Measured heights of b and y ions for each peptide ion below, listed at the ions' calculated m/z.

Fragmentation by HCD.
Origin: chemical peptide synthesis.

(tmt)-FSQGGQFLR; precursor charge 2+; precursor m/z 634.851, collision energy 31
834.431 100 (b6)
892.464 82 (y8)
981.499 82 (b7)
175.119 64 (y1)
1094.583 55 (b8)
377.239 27 (b1)
592.329 27 (b3)
677.373 27 (y6)
706.372 27 (b5)
649.351 18 (b4)
805.432 18 (y7)
435.271 9 (y3)
464.271 9 (b2)

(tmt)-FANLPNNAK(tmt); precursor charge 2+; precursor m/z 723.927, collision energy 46
562.319 100 (b3)
377.239 80 (b1)
448.276 66 (b2)
376.276 38 (y1)
447.313 20 (y2)
772.456 20 (b5)
675.403 19 (b4)
561.356 13 (y3)
885.536 1 (y6)

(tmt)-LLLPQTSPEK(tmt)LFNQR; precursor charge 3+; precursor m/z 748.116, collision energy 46
343.254 100 (b1)
456.338 95 (b2)
569.422 59 (b3)
175.119 17 (y1)
564.289 7 (y4)
677.373 6 (y5)
303.178 5 (y2)
417.220 5 (y3)
1260.726 5 (y8)
630.867 4 (y8 2+)
517.819 3 (y6 2+)
794.534 3 (b5)
837.462 3 (y12 2+)
1034.631 3 (y6)
674.383 2 (y9 2+)
1347.758 2 (y9)
1448.806 2 (y10)
1673.917 2 (y12)
724.907 1 (y10 2+)
1163.673 1 (y7)

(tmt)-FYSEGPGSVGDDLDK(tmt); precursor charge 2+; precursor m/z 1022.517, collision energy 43
376.276 100 (y1)
377.239 88 (b1)
540.302 38 (b2)
604.387 24 (y3)
627.334 24 (b3)
756.377 23 (b4)
491.303 15 (y2)
813.398 14 (b5)
719.414 13 (y4)
891.462 10 (y6)
1054.504 5 (b8)
967.472 4 (b7)
990.531 3 (y7)
1288.658 3 (y11)
834.441 2 (y5)
1077.562 2 (y8)
1231.637 2 (y10)
910.451 1 (b6)
1134.584 1 (y9)
1325.621 1 (b11)

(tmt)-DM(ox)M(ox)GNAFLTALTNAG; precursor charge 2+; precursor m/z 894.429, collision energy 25
1141.522 100 (b8)
1028.438 85 (b7)
881.369 78 (b6)
1313.607 67 (b10)
1242.570 56 (b9)
1426.691 52 (b11)
362.167 41 (y4)
261.119 26 (y3)
475.251 26 (y5)
810.332 19 (b5)
345.197 11 (b1)
639.268 11 (b3)
1527.739 11 (b12)
647.336 7 (y7)